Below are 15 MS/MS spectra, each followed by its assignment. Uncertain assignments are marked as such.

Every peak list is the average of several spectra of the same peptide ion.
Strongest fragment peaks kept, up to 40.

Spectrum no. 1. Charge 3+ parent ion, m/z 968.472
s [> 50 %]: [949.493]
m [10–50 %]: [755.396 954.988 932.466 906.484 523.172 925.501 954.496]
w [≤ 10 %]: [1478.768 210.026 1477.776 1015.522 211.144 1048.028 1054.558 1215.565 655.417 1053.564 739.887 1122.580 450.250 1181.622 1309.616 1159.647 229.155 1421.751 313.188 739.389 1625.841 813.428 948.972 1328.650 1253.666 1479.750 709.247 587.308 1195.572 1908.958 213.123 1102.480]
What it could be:
  [Biotin]-GGIPVC[Carbamidomethyl]WPWFGPAAQQGLPAHGFAR (probable)
Peak labels: y4 (450.25) | y5 (587.31) | y15^2 (739.39) | y15^2+i (739.89) | y7 (755.40) | y9 (925.50) | y18^2 (954.50) | y18^2+i (954.99) | y10 (1053.56) | y10+i (1054.56) | y11 (1181.62) | y15 (1477.78) | y15+i (1478.77) | y15+2i (1479.75)

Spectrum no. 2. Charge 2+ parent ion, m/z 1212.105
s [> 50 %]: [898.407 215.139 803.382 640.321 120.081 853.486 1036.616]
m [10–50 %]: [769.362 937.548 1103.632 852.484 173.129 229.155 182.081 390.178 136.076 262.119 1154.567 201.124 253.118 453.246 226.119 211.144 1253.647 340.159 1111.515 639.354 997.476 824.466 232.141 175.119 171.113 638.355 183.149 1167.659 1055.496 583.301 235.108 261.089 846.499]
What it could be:
  SIEQRPLIVM[Oxidation]ENVEEGGFFGR (confident)
Peak labels: F immonium (120.08) | a2 (173.13) | y1 (175.12) | internal PL-CO (183.15) | b2 (201.12) | internal PL (211.14) | y2 (232.14) | internal GGF (262.12) | y5 (583.30) | y6 (640.32) | y7 (769.36) | b7 (824.47) | y8 (898.41) | b8 (937.55) | y9 (997.48) | b9 (1036.62) | y10 (1111.52)

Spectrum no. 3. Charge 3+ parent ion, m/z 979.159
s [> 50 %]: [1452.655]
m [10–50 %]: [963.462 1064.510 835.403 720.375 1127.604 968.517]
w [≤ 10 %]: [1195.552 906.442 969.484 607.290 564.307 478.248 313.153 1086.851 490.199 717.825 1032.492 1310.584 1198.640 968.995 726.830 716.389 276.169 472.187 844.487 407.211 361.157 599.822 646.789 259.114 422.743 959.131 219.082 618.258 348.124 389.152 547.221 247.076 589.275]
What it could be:
  ISRAQLQEIAQTKAADM[Oxidation]TGADIEAMTR (probable)
Peak labels: y2 (276.17) | y3 (407.21) | y4 (478.25) | y5-H2O (589.28) | y5 (607.29) | y6 (720.38) | y7 (835.40) | y8 (906.44) | y9 (963.46) | y10 (1064.51)

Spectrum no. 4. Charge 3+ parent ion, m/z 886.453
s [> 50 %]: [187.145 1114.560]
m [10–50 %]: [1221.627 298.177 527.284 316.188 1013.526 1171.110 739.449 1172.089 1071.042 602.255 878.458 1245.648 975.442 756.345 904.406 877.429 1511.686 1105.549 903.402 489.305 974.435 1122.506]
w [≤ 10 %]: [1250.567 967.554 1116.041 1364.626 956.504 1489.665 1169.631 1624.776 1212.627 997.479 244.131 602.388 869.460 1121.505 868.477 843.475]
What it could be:
  TLTISDN[Deamidated]GVGMTRDEVIDHLGTIAK (probable)
Peak labels: a2 (187.15) | b3-H2O (298.18) | b3 (316.19) | y5 (489.31) | y6 (602.39) | y7 (739.45) | y16-H2O^2 (869.46) | y16^2 (878.46) | y18^2 (956.50) | y9 (967.55)

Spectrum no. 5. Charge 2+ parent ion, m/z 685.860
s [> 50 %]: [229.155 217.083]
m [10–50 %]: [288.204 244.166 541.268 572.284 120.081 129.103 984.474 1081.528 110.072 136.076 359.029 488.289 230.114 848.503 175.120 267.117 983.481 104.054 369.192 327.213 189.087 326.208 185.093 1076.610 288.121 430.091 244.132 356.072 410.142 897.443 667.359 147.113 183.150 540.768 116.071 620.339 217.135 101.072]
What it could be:
  MYDLGFIKDIR (confident)
Peak labels: M immonium (104.05) | F immonium (120.08) | Y immonium (136.08) | y1 (175.12) | a2 (267.12) | y2 (288.20) | b3 (410.14) | y10^2 (620.34) | y7 (848.50) | y9 (1076.61)

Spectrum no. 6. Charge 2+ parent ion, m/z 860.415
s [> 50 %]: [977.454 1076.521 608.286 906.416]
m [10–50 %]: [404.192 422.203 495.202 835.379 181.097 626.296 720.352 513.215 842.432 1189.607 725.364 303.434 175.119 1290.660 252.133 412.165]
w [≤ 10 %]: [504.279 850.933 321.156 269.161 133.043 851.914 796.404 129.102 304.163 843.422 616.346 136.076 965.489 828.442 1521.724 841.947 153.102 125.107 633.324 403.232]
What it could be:
  [Acetyl]-VGAC[Carbamidomethyl]TLVAADSETVER (confident)
Peak labels: C(cam) immonium (133.04) | y1 (175.12) | b2-H2O (181.10) | b3-H2O (252.13) | y2 (304.16) | y3 (403.23) | b4-H2O (412.17) | y4 (504.28) | b5-H2O (513.22) | b6-H2O (626.30) | y5 (633.32) | y6 (720.35) | b7-H2O (725.36) | b8-H2O (796.40) | y7 (835.38) | y8 (906.42) | y9 (977.45) | y10 (1076.52) | y11 (1189.61) | y12 (1290.66) | y14 (1521.72)

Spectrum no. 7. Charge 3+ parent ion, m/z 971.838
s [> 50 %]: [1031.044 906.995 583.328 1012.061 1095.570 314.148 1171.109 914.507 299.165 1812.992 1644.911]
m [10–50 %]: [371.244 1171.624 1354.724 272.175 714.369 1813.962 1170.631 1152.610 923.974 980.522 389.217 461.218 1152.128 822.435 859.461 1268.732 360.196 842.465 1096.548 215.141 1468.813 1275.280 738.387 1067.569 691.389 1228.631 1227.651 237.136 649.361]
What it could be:
  ANQFLGMEPLPTFIANDVIKMPDVPR (probable)
Peak labels: y2 (272.18) | b3 (314.15) | y3 (371.24) | internal QFL (389.22) | b4 (461.22) | y5 (583.33) | y6 (714.37) | y7 (842.47) | y16^2 (907.00) | y18^2 (1012.06) | y19-H2O^2 (1067.57) | y10-NH3 (1152.61) | y21^2 (1170.63) | y12 (1354.72) | y16 (1812.99)

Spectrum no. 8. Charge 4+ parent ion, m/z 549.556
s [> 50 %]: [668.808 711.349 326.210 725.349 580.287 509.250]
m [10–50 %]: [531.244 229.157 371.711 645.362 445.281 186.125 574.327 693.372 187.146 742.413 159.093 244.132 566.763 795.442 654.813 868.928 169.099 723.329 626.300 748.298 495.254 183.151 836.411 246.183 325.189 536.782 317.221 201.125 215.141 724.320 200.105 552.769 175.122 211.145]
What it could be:
  ILASRMGAYAIELLLAGYGGR (probable)
Peak labels: y1 (175.12) | y5 (509.25) | b11^2 (574.33) | y6 (580.29) | y7 (693.37)

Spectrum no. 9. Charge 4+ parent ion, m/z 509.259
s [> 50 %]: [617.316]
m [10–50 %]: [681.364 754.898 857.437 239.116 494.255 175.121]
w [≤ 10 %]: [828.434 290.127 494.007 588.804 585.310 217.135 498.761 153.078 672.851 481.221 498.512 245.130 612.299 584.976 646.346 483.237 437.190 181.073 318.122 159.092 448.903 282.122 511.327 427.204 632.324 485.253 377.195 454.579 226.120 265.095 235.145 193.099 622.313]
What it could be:
  [Carbamyl]-HTPFFKGYRPQFYFR (confident)
Peak labels: a1 (153.08) | y1 (175.12) | b1 (181.07) | internal PF-CO (217.14) | internal PQ (226.12) | internal PF (245.13) | b2 (282.12) | internal GYR (377.20) | y10^3 (454.58) | y3 (485.25) | y7-NH3^2 (498.76) | y13^3 (584.98) | y13^3+i (585.31) | y8^2 (588.80) | y9^2 (617.32) | y4 (632.32) | y10-NH3^2 (672.85) | y10^2 (681.36) | y11^2 (754.90) | y12^2 (828.43) | y6 (857.44)

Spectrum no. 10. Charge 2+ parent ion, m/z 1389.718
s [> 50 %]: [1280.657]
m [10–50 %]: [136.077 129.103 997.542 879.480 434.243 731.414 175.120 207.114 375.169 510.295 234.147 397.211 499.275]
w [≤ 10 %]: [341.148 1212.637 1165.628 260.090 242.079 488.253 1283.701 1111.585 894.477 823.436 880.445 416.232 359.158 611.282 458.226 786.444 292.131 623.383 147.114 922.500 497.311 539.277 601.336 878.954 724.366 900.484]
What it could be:
  M[Oxidation]GIARAYKAPSLYQTNPNYILYSK (probable)
Peak labels: y1-H2O (129.10) | Y immonium (136.08) | y1 (147.11) | y2 (234.15) | internal PNY (375.17) | y3 (397.21) | internal AYKA (434.24) | internal PNYI (488.25) | y4 (510.30) | internal PNYIL (601.34) | y5 (623.38) | y6 (786.44) | y7 (900.48) | y8 (997.54) | y9 (1111.59) | y10 (1212.64)

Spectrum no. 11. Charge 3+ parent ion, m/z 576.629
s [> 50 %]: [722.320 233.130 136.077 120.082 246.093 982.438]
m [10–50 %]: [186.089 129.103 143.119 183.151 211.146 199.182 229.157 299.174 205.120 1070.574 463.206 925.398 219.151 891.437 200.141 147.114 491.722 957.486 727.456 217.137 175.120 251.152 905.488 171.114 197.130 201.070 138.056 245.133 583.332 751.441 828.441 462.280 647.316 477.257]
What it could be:
  EALYPYSDDLTIVTK (possible)
Peak labels: y1-H2O (129.10) | Y immonium (136.08) | y1 (147.11)

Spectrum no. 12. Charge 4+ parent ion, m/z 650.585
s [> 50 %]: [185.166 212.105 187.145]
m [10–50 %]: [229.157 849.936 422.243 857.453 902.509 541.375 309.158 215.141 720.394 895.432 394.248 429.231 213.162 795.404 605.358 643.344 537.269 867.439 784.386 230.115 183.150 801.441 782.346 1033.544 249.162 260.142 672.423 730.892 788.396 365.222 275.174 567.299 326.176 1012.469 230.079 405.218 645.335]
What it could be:
  QAFAELGALPSFTGAFKDSTVWAGK (possible)
Peak labels: y3 (275.17) | y6-H2O (643.34) | b8 (788.40) | y16^2 (849.94)

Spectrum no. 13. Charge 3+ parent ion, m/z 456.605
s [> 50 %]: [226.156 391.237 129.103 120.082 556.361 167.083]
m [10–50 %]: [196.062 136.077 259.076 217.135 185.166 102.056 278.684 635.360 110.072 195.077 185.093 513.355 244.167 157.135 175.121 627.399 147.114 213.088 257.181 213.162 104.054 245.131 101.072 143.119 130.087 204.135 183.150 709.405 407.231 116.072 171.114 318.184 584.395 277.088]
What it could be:
  IVGLQTEAPLKR[Carbamyl] (probable)
Peak labels: Q immonium (101.07) | E immonium (102.06) | a2 (185.17) | b2 (213.16) | y4^2 (278.68) | y4 (556.36) | y5 (627.40)

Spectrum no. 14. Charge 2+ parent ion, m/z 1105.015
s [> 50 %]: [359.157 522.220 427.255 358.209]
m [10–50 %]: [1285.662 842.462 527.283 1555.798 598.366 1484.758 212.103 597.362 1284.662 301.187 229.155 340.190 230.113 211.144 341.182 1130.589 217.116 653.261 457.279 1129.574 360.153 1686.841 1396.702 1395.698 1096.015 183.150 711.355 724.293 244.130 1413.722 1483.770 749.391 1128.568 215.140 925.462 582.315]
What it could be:
  SVEY[Nitro]MAAQGVEHLYEVGPGK (probable)
Peak labels: internal GPG (212.10) | y3 (301.19) | y4-NH3 (341.18) | y4 (358.21) | y5 (457.28) | y7 (749.39) | p-H2O^2 (1096.02) | y10 (1128.57) | y10+i (1129.57) | y10+2i (1130.59) | y12 (1284.66) | y12+i (1285.66) | y13-NH3 (1395.70) | y13-NH3+i (1396.70) | y14 (1483.77)

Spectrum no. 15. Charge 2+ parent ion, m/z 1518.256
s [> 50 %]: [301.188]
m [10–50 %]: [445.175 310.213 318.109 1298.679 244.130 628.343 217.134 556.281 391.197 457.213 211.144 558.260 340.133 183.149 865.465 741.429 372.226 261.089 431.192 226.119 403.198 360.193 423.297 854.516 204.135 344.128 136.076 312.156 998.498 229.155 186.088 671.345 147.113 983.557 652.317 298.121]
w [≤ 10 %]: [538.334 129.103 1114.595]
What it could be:
  W[Oxidation]EYGSPRLERYNGLPSMEILGQAAPGK (likely)
  WEYGSP[Oxidation]RLERYNGLPSMEILGQAAPGK (unlikely)
Too few site-determining ions to place the modification firmly.
Peak labels (first sequence): y1-H2O (129.10) | Y immonium (136.08) | y1 (147.11) | y2 (204.14) | internal APG (226.12) | y3 (301.19) | y4 (372.23) | internal PSME (445.18) | internal PSMEI (558.26) | y7 (628.34) | internal PSMEIL (671.35) | y8 (741.43) | y9 (854.52) | y10 (983.56) | y11 (1114.60) | y13 (1298.68)

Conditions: Species: Escherichia coli. Fragmentation: HCD.